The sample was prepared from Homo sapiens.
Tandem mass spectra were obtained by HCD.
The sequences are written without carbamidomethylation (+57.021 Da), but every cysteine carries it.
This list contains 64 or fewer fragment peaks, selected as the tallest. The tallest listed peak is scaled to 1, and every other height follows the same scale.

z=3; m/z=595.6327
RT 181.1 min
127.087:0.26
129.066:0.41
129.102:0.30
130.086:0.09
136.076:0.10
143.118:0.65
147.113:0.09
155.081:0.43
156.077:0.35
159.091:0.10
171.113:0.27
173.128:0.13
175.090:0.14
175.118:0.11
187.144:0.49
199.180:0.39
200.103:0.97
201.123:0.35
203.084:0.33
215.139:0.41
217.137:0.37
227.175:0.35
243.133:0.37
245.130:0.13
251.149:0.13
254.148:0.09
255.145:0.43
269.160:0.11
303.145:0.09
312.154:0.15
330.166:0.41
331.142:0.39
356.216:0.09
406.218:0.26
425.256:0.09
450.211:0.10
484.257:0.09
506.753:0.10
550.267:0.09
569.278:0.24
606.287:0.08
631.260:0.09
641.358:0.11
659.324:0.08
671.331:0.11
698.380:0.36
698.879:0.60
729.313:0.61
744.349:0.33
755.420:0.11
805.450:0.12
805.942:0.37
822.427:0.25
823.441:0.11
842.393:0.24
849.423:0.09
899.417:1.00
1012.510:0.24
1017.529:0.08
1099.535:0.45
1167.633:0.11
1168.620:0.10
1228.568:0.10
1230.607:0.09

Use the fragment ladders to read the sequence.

With m/z 595.6327 and charge 3+, the precursor has a neutral mass of 1783.876 Da.

Start at 19.018 (water plus a proton) and follow the y series from the C-terminus:
y1 156.077: +137.059 = H
y2 269.160: +113.083 = L/I
y3 406.218: +137.058 = H
y4 569.278: +163.060 = Y
y5 729.313: +160.035 = C(+57.02)
y6 842.393: +113.080 = L/I
y7 899.417: +57.024 = G
y8 1012.510: +113.093 = L/I
y9 1099.535: +87.025 = S
y10 1228.568: +129.033 = E
Last y -> MH+ (whole peptide): 556.32 = a gap (residues unknown)

b ions: N-terminus first, starting mass one proton (1.007):
b ion 129.066: +128.059 = a gap that could be Q, or A + G
b ion 200.103: +71.037 = A
b ion 331.142: +131.039 = M

The complement of y 1228.568 lies 226.18 from b 331.142: maybe L/I + L/I

Reading, N- to C-terminus: [128.059]AM[226.18]ESLGLCYHLH (unresolved stretches are given as masses). Each L may be isoleucine.

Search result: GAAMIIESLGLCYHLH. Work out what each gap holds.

128.059 = GA (calculated 128.059)
226.18 = II (calculated 226.168)
The whole peptide comes to 1783.875 Da, against 1783.876 measured.

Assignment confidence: 99%
Ions assigned: 899.42 [y7], 200.10 [b3], 729.31 [y5], 1099.54 [y9], 129.07 [b2], 330.17 [int(IES)], 331.14 [b4], 156.08 [y1], 406.22 [y3], 1012.51 [y8], 569.28 [y4], 842.39 [y6], 312.15 [int(IES-H2O)], 251.15 [y2-H2O], 671.33 [y11²⁺], 269.16 [y2], 506.75 [y8²⁺], 136.08 [imm Y], 1228.57 [y10], 450.21 [y7²⁺], 550.27 [y9²⁺], 356.22 [int(IIE)], 303.15 [a4]